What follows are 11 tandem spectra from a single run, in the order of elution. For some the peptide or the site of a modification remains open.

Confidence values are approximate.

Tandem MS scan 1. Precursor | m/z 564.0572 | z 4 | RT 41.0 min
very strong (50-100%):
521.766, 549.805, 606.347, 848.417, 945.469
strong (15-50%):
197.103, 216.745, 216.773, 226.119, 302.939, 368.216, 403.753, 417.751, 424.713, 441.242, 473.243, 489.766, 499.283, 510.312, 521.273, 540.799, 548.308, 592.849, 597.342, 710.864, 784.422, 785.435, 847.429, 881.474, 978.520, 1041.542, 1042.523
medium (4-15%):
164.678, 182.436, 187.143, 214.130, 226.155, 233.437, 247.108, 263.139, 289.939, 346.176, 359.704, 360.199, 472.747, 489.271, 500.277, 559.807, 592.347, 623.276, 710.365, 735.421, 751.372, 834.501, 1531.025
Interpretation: GRPKAPQVYTIPPPKEQ[+0.9840]M[+15.9949]AK
Conf.: highly likely
Bonds covered: 11 of 19
Neutral mass: 2252.200 Da
Peaks accounted for:
623.276: y5
751.372: y6
848.417: y7
424.713: y7++
945.469: y8
473.243: y8++
1042.523: y9
521.766: y9++
710.365: y12++
214.130: b2
510.312: b5
735.421: b7
368.216: b7++
834.501: b8
417.751: b8++
499.283: b9++
549.805: b10++
606.347: b11++
784.422: y7-CH4SO
881.474: y8-CH4SO
441.242: y8-CH4SO++
978.520: y9-CH4SO
489.766: y9-CH4SO++
197.103: b2-NH3
359.704: b7-NH3++
540.799: b10-H2O++
597.342: b11-H2O++
559.807: prec-NH3++++
226.119: PQ internal
226.155: PK internal
263.139: VY internal
710.864: y12++ isotope

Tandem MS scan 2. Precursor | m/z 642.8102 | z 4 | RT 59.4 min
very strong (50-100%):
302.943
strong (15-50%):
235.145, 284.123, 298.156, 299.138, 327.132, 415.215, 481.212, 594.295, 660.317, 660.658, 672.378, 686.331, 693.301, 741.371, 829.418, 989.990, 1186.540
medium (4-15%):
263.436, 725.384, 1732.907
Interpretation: YYYVPADFVEYEKNNPGSQKR at M+1
Conf.: about even
Neutral mass: 2567.212 Da (M+1 peak)
Peaks accounted for:
672.378: y6
989.990: y17++
660.317: y17+++
327.132: b2
686.331: b5
299.138: a2
284.123: PAD internal

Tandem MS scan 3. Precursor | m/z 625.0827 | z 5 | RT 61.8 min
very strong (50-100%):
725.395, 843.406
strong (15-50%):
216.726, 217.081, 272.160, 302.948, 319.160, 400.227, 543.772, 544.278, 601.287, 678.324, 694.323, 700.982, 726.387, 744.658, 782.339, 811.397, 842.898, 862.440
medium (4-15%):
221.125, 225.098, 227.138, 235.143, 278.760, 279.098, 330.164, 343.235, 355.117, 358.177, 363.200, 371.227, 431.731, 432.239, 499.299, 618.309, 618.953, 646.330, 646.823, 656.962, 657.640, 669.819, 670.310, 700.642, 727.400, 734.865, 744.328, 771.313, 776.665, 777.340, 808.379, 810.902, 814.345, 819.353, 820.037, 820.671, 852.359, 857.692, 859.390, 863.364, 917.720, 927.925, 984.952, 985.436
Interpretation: TGLVYDQNMMNHCNLWDSHHPEVPQR
Conf.: almost certain
Bonds covered: 16 of 25
Neutral mass: 3120.377 Da
Peaks accounted for:
400.227: y3
499.299: y4
725.395: y6
363.200: y6++
862.440: y7
431.731: y7++
543.772: y9++
601.287: y10++
694.323: y11++
859.390: y14++
927.925: y15++
618.953: y15+++
984.952: y16++
656.962: y16+++
700.642: y17+++
744.328: y18+++
782.339: y19+++
863.364: y21+++
917.720: y22+++
272.160: b3
371.227: b4
343.235: a4
355.117: NHC internal
544.278: y9++ isotope
700.982: y17+++ isotope
744.658: y18+++ isotope

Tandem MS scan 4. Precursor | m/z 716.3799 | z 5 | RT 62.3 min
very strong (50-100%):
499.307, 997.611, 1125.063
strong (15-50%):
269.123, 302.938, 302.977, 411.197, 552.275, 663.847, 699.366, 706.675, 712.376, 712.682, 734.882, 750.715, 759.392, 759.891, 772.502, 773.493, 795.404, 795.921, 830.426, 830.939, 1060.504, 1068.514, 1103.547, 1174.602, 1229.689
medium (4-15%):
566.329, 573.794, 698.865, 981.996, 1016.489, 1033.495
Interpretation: KKDQATENTSPLNTPHTSANLVMTPQGQLLTLK at M+1
Conf.: about even
Neutral mass: 3576.863 Da (M+1 peak)
Peaks accounted for:
772.502: y7
997.611: y9
499.307: y9++
1229.689: y11
1016.489: b9
1103.547: b10
552.275: b10++
1068.514: b20++
712.682: b20+++
1125.063: b21++
1174.602: b22++
411.197: PQGQ internal

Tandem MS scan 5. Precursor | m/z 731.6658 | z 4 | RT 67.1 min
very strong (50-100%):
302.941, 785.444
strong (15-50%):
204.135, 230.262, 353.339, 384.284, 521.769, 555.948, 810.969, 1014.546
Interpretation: TAGKTAATVTSALQPPVLSLTQPTQVGVGK at M+2
Conf.: about even
Neutral mass: 2922.634 Da (M+2 peak)
Peaks accounted for:
204.135: y2
785.444: y8
1014.546: y10
810.969: y16++

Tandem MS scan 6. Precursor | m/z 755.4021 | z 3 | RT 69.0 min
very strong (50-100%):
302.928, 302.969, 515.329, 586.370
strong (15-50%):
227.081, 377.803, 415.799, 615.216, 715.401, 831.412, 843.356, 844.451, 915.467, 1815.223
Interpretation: TKYLKDLVEEEAEEAGVALR at M+1
Conf.: about even
Neutral mass: 2263.184 Da (M+1 peak)
Peaks accounted for:
515.329: y5
586.370: y6
715.401: y7
844.451: y8

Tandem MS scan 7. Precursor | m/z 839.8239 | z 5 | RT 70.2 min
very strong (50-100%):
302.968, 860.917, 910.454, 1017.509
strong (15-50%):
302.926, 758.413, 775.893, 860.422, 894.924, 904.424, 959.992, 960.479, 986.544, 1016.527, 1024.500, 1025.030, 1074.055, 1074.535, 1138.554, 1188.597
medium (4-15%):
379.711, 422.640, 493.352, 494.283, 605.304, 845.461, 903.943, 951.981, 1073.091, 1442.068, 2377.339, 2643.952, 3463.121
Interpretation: GLFRPIENKDDAFTDSLQLDVVGDSAVDEFEKQRPSR at M+1
Conf.: about even
Neutral mass: 4194.083 Da (M+1 peak)
Peaks accounted for:
860.917: y15++
910.454: y16++
959.992: y17++
1017.509: y18++
1074.055: y19++
860.422: b15++
903.943: b16++
960.479: b17++
1024.500: b18++
1138.554: b20++
894.924: b16-H2O++
951.981: b17-NH3++

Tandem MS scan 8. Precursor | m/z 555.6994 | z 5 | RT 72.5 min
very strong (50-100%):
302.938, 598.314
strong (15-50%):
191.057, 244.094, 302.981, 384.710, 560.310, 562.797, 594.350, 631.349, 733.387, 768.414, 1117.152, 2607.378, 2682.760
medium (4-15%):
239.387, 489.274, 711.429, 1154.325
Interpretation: GLKSGENFKLLYDLADQLHAAVGASR at M+1
Conf.: highly likely
Bonds covered: 8 of 25
Neutral mass: 2773.461 Da (M+1 peak)
Peaks accounted for:
489.274: y5
560.310: y6
631.349: y7
768.414: y8
384.710: y8++
562.797: y11++
598.314: y12++
594.350: b11++
733.387: b13++
244.094: EN internal

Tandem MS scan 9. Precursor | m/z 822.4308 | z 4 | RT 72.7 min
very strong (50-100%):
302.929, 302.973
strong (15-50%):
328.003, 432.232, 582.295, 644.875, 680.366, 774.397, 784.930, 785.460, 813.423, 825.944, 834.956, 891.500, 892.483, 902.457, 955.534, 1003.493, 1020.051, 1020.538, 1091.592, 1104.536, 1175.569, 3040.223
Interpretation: SREEAARTQQLLLATLQEAATTQENVAWR at M+2
Conf.: highly likely
Bonds covered: 10 of 28
Neutral mass: 3285.694 Da (M+2 peak)
Peaks accounted for:
432.232: y3
774.397: y6
902.457: y7
1003.493: y8
1104.536: y9
1175.569: y10
834.956: b15++
891.500: b16++
955.534: b17++
1020.051: b18++
680.366: b18+++
825.944: b15-H2O++

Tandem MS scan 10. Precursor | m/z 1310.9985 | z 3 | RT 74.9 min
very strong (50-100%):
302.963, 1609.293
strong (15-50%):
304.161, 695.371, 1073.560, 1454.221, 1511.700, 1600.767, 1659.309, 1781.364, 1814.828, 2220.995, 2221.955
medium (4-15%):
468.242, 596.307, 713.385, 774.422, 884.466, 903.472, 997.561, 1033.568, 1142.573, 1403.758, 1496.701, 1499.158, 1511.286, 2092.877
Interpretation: GTVLDQVPVNPSLYLIKYDGFDC[+57.0215]VYGLELNKDER at M+1
Conf.: about even
Neutral mass: 3929.974 Da (M+1 peak)
Peaks accounted for:
304.161: y2
774.422: y6
1073.560: y9
1814.828: y15
2220.995: y18
1454.221: y24++
1609.293: y27++
713.385: b7
1600.767: y27-NH3++
468.242: b5-H2O
596.307: b6-H2O
695.371: b7-H2O

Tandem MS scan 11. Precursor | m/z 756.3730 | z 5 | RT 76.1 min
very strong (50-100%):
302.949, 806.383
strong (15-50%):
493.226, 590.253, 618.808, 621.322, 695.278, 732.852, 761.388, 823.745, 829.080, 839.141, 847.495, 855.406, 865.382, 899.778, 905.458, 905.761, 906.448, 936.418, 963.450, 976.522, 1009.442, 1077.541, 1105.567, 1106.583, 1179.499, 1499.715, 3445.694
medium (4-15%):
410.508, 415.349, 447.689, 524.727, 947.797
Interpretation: AVDQHNAEAQDIFGKNLNSLFNNMEELIKDGSSK at M+1
Conf.: highly likely
Bonds covered: 14 of 33
Neutral mass: 3776.829 Da (M+1 peak)
Peaks accounted for:
493.226: y5
621.322: y6
847.495: y8
976.522: y9
1105.567: y10
618.808: y11++
732.852: y13++
806.383: y14++
906.448: y16++
963.450: y17++
829.080: y22+++
947.797: y25+++
865.382: b8
936.418: b9
1179.499: b11
590.253: b11++

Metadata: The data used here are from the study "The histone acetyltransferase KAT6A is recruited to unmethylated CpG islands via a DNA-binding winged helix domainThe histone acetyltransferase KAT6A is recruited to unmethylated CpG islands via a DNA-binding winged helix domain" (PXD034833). Sample organism: Homo sapiens. The sample: strain: HEK293; material: cells; extract: FLAG immunoprecipitation. Proteolytic enzyme: trypsin. Instrument = Q Exactive HF; fragmentation = HCD.